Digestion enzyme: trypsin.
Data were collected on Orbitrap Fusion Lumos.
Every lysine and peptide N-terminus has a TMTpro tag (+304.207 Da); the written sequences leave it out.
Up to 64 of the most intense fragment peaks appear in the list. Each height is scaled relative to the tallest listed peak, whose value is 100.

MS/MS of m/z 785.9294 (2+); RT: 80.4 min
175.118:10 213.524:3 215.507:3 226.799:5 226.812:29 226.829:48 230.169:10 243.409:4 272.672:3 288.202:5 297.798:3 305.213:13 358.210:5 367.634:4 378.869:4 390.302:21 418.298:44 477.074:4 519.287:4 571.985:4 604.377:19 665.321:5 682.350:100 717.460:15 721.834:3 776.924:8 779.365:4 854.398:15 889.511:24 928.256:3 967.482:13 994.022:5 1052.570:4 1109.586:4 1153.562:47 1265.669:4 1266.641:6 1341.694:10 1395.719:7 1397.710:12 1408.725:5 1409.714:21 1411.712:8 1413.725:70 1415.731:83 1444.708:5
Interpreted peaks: 175.12 y1 +R; 288.20 y2 +L; 519.29 y5 +GSS; 682.35 y6 +Y; 854.40 y8 +GD; 967.48 y9 +L; 1153.56 y10 +W; 418.30 b1 +I; 604.38 b2 +W; 717.46 b3 +L; 889.51 b5 +GD; 1052.57 b6 +Y; 1109.59 b7 +G; 358.21 y3-NH3; 665.32 y6-NH3; 779.37 y7-H2O; 390.30 a1; 776.92 precursor-H2O 2+; 305.21 intact tag
Suggested sequence: IWLGDYGSSLR, 0.99
Modified residues: only the fixed ones | Formula: C66[13C]7H112N16[15N]2O20 | Theoretical neutral mass: 1569.8476 Da | Error: -2.1 ppm | Bond coverage: 8 of 10 | Neutral mass: 1569.844 Da | Order not shown by the fragments: G4-D5